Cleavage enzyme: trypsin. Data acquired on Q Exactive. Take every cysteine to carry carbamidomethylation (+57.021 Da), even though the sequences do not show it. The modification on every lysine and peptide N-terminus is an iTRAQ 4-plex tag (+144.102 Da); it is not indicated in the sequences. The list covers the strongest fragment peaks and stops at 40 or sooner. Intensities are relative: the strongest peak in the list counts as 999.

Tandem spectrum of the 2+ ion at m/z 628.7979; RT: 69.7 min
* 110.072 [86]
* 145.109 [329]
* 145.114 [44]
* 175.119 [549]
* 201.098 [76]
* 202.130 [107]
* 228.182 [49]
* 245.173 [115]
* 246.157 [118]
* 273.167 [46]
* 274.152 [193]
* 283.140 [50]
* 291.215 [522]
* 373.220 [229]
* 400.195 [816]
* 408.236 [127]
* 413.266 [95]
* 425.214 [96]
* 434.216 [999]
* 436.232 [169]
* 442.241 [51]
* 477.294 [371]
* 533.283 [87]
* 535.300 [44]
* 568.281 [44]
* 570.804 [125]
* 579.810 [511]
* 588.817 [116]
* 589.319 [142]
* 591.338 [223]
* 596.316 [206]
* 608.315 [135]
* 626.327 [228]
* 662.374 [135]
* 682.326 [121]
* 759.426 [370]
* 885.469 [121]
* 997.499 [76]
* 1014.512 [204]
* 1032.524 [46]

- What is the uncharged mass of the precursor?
  Taking the proton mass 1.00728 off the m/z and then multiplying by 2 gives 1255.581 Da.

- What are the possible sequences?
  EGS[Phospho]PANWK (prob. 0.99)

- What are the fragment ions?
  y(1) = 291.215; y(2) = 477.294; y(3) = 591.338; y(4) = 662.374; y(5) = 759.426; b(1) = 274.152; y(7)-H3PO4 = 885.469; b(3)-H3PO4 = 400.195; b(5)-H3PO4 = 568.281; b(6)-H3PO4 = 682.326; a(1) = 246.157; p-H3PO4^2+ = 579.810; int PAN = 283.140; whole tag = 145.109

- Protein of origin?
  Actin-like protein 6A (Actl6a, Q9Z2N8), residues 231 to 238.